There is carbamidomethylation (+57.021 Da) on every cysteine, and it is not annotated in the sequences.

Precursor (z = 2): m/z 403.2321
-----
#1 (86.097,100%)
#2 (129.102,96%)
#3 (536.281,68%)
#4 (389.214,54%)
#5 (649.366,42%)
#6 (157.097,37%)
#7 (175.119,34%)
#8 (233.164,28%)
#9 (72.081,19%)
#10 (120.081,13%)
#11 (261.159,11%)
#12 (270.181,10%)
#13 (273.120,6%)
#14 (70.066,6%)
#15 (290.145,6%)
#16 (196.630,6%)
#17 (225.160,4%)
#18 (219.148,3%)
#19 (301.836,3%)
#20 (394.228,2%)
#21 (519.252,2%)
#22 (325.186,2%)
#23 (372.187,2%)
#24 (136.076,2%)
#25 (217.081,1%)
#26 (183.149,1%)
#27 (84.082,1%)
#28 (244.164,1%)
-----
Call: GVLFVDR
Reliability: 0.99
PTMs: none
Precursor error: +0.3 ppm
Organism: Sordaria macrospora
Measured neutral mass: 804.450 Da
Order not shown by the fragments: G1-V2
What each peak is:
175.119	y1 +R
290.145	y2 +D
389.214	y3 +V
536.281	y4 +F
649.366	y5 +L
325.186	y5++
157.097	b2 +GV
270.181	b3 +L
273.120	y2-NH3
372.187	y3-NH3
519.252	y4-NH3
129.102	a2
394.228	parent-H2O++
233.164	int. LF-CO
261.159	int. LF
72.081	imm(V)
86.097	imm(L/I)
120.081	imm(F)

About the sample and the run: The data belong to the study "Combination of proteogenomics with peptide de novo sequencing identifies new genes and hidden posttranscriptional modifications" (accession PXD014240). Organism(s): Sordaria macrospora. Sample conditions: strain: R19027 (wild type); genotype: wild type; genome: PRJNA391581; material: mycelium; time: 7 days; medium: BMM liquid medium; method: trypsin digestion, pH 8. Digestion was done with trypsin.